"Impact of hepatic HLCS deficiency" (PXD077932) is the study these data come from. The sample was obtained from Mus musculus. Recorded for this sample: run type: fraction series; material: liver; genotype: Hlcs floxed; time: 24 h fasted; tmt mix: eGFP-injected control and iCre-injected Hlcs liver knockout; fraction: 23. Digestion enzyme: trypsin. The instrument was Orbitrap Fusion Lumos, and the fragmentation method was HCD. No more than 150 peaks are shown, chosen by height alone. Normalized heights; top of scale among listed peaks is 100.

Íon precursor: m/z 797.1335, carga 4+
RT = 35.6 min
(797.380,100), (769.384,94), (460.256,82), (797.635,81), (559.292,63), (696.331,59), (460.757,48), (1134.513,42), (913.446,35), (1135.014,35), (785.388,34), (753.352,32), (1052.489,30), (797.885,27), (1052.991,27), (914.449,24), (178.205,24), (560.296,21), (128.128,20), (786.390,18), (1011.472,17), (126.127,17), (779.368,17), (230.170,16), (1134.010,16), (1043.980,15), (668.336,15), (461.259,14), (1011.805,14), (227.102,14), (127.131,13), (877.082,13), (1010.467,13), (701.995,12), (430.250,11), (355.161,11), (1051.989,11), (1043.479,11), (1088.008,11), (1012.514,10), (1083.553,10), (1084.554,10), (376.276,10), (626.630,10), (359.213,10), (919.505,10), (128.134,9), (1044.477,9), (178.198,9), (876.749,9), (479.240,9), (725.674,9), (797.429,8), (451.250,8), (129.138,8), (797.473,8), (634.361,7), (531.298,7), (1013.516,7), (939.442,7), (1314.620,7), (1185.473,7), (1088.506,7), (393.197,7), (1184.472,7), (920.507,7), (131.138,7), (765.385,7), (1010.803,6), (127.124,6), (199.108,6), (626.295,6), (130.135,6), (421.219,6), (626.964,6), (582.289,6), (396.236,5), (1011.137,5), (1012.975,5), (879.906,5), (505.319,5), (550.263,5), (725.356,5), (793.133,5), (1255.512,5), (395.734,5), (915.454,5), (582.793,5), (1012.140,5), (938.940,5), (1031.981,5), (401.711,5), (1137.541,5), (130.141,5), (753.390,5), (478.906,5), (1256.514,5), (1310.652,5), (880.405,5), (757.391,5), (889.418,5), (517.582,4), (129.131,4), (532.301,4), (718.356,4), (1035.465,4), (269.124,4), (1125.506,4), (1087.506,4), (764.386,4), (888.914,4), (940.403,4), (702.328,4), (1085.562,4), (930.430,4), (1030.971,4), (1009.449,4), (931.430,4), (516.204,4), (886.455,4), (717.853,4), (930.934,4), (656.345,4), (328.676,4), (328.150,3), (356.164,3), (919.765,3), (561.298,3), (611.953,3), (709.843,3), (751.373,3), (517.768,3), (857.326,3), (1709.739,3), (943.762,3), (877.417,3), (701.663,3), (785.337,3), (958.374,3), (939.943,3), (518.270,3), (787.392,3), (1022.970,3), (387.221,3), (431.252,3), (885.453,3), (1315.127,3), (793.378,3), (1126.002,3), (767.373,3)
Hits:
1) (tmt)-EAEPEQVAPETPEDRDEDEREEK(tmt) (almost certain, 99%)
Modifications: a TMT 6/10/11-plex tag on the N-terminus and a TMT 6/10/11-plex tag on K23
Elemental formula: C126[13C]8H211N33[15N]2O54
Bond coverage: 17 of 22
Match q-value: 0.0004
Protein match: DNA (cytosine-5)-methyltransferase 1 (Dnmt1, P13864)
Residues: 298-320
Protein's organism: Mus musculus
Residues whose order the peaks leave open: P9-E10, T11-D14, R15-D16
Assignments: 376.28 [y1], 505.32 [y2], 634.36 [y3], 395.73 [y4^2], 919.51 [y5], 460.26 [y5^2], 517.77 [y6^2], 582.29 [y7^2], 717.85 [y9^2], 478.91 [y9^3], 938.94 [y13^2], 626.30 [y13^3], 1051.99 [y15^2], 701.66 [y15^3], 1087.51 [y16^2], 359.21 [b1], 430.25 [b2], 559.29 [b3], 656.35 [b4], 785.39 [b5], 913.45 [b6], 1012.51 [b7], 1083.55 [b8], 1134.01 [b18^2], 387.22 [y4-17^2], 451.25 [y5-18^2], 879.91 [y12-17^2], 930.43 [y13-17^2], 1043.48 [y15-17^2], 767.37 [b5-18], 1125.51 [b18-17^2], 531.30 [a3], 757.39 [a5], 885.45 [a6], 328.15 [internal-PET], 355.16 [internal-PEQ], 516.20 [internal-EDRD], 230.17 [cleaved tag], 126.13 [reporter ion], 127.12 [reporter ion], 127.13 [reporter ion], 128.13 [reporter ion], 128.13 [reporter ion], 129.13 [reporter ion], 129.14 [reporter ion], 130.14 [reporter ion], 130.14 [reporter ion], 131.14 [reporter ion], 356.16 [internal-PEQ+i], 431.25 [b2+i], 460.76 [y5^2+i], 461.26 [y5^2+2i], 518.27 [y6^2+i], 532.30 [a3+i], 560.30 [b3+i], 561.30 [b3+2i], 582.79 [y7^2+i], 626.63 [y13^3+i], 626.96 [y13^3+2i], 718.36 [y9^2+i], 786.39 [b5+i], 787.39 [b5+2i], 880.41 [y12-17^2+i], 914.45 [b6+i], 915.45 [b6+2i], 920.51 [y5+i], 930.93 [y13-17^2+i], 931.43 [y13-17^2+2i], 939.44 [y13^2+i], 939.94 [y13^2+2i], 1013.52 [b7+i], 1043.98 [y15-17^2+i], 1044.48 [y15-17^2+2i], 1084.55 [b8+i], 1085.56 [b8+2i], 1088.01 [y16^2+i], 1088.51 [y16^2+2i], 1126.00 [b18-17^2+i], 1134.51 [b18^2+i], 1135.01 [b18^2+2i]